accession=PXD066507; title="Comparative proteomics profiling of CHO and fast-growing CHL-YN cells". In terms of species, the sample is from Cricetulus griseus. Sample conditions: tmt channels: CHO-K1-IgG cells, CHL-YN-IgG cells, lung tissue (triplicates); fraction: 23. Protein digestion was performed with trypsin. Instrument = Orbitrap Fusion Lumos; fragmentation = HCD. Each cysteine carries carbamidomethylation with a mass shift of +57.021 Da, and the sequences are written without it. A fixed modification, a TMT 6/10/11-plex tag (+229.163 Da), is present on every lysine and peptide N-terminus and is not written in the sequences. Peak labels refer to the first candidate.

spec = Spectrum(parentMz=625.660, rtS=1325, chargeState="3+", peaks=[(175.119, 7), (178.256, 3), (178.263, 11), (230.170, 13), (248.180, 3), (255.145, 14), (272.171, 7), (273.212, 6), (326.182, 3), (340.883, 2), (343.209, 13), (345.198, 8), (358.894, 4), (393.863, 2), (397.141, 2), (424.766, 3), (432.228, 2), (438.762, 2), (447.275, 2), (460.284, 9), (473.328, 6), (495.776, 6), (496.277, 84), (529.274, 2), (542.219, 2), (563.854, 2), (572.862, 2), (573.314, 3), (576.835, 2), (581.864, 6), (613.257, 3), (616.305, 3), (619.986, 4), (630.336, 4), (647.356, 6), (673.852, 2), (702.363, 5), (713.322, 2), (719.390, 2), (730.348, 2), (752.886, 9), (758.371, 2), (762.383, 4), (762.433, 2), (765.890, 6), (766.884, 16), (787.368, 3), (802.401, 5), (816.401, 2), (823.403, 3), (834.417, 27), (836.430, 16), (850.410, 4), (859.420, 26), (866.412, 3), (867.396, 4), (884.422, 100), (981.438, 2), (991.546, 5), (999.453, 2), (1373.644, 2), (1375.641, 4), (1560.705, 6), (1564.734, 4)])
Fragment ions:
ion	m/z
y1	175.119
y2	272.171
y3	343.209
y5	529.274
y6	616.305
y7	730.348
y8	787.368
y9	884.422
y10	999.453
y13^2	765.890
b1	345.198
b2	432.228
b4^2	438.762
b5	991.546
b5^2	496.277
b7^2	573.314
b8^2	630.336
b9^2	673.852
b10^2	702.363
b11^2	766.884
b12^2	802.401
y2-17	255.145
y3-17	326.182
y7-17	713.322
y9-18	866.412
y9-17	867.396
y10-18	981.438
b11-17^2	758.371
parent-17^3	619.986
int(PGNSGE)	542.219
int(SSKD)	647.356
whole tag	230.170
Rank 1: DSSKDPGNSGEAPR (very strong)
Mods: only the fixed ones
Chemical formula: C71[13C]8H129N21[15N]2O29
Explained intensity: 64%
Observed mass: 1873.958 Da
Order taken from the database: S3-K4